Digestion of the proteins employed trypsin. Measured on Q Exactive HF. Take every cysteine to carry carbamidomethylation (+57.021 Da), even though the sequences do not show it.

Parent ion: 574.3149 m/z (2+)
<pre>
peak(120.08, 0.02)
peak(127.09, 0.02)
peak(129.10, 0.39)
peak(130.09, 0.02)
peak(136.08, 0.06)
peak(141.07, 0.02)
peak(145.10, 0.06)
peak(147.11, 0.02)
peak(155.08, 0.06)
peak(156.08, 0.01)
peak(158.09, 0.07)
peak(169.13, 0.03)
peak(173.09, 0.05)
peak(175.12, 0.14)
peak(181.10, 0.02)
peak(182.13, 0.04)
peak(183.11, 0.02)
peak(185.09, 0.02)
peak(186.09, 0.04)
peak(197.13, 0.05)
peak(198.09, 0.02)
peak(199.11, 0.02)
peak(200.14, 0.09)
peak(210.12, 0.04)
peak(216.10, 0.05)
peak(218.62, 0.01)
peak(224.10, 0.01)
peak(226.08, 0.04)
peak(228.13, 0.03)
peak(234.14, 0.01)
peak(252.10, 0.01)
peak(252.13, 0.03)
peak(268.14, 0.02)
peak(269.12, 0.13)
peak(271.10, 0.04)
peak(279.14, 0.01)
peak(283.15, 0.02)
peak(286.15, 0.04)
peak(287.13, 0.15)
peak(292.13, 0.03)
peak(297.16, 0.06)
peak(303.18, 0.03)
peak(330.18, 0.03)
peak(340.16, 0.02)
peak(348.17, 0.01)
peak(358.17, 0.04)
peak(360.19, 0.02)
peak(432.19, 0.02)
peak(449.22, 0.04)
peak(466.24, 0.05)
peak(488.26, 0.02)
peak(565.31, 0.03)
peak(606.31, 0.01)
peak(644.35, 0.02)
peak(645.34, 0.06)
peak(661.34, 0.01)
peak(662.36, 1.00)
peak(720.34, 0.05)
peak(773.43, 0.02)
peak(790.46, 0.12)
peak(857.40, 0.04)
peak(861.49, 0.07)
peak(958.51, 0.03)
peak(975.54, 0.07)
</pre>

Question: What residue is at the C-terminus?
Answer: Residue: arginine (R).

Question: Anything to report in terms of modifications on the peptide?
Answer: No, none to report.

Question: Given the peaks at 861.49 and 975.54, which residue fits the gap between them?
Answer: Measured gap 114.05 versus residue mass 114.04: a match to asparagine (N).

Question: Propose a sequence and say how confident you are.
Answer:
1. ATNAKPVYQR, probability 99%

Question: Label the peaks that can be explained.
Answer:
136.08: imm(Y)
145.10: a2
155.08: b2-H2O
158.09: y1-NH3
169.13: internal PV-CO
173.09: b2
175.12: y1
186.09: internal NA
197.13: internal PV
198.09: internal TN-H2O
200.14: internal AK
216.10: internal TN
269.12: b3-H2O
286.15: y2-NH3
287.13: b3
292.13: internal YQ
303.18: y2
330.18: a4
340.16: b4-H2O
358.17: b4
360.19: internal PVY
449.22: y3-NH3
466.24: y3
565.31: y4
645.34: y5-NH3
662.36: y5
773.43: y6-NH3
790.46: y6
861.49: y7
958.51: y8-NH3
975.54: y8